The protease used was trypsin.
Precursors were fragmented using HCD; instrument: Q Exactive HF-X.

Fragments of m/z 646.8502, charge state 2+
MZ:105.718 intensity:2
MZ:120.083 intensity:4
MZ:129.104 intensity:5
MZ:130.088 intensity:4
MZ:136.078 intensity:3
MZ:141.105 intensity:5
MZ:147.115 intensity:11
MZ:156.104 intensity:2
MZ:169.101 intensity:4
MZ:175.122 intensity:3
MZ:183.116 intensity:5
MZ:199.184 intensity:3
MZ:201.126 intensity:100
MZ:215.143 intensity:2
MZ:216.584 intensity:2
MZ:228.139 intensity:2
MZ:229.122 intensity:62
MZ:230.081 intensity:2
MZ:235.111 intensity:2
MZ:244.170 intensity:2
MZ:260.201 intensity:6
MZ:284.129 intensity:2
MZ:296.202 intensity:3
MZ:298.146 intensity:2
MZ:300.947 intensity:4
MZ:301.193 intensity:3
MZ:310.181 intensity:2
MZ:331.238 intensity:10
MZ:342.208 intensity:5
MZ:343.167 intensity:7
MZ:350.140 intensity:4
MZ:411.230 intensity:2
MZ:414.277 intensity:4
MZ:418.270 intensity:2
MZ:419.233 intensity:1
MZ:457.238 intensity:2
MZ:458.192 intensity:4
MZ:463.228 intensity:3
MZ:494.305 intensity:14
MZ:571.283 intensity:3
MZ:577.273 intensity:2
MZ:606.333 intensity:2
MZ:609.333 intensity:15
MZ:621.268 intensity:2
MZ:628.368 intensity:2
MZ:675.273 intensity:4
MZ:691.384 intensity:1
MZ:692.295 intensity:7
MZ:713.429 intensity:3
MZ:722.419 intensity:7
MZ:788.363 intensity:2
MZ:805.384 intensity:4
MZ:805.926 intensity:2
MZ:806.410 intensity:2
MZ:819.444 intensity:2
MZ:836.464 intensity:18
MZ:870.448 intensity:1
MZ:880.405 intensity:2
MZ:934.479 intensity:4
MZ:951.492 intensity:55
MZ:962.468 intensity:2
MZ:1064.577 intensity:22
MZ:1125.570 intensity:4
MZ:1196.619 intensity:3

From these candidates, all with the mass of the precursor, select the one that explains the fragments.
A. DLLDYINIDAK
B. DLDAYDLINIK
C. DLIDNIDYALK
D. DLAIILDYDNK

C
Ion matches (b and y): 7 for A, 4 for B, 13 for C and 3 for D.

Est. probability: 0.99
What each peak is: 201.13 = a2+, 229.12 = b2+, 951.49 = y8+, 1064.58 = y9+, 836.46 = y7+, 609.33 = y5+, 494.31 = y4+, 147.12 = y1+, 331.24 = y3+, 722.42 = y6+, 343.17 = IDN internal, 260.20 = y2+, 342.21 = b3+, 129.10 = y1-H2O+, 350.14 = DYA internal, 458.19 = DNID internal, 130.09 = y1-NH3+, 136.08 = immonium Y, 463.23 = IDYA internal, 571.28 = b5+, 230.08 = DN internal, 819.44 = y7-NH3+, 962.47 = b8+, 235.11 = YA internal, 228.14 = NI internal, 457.24 = b4+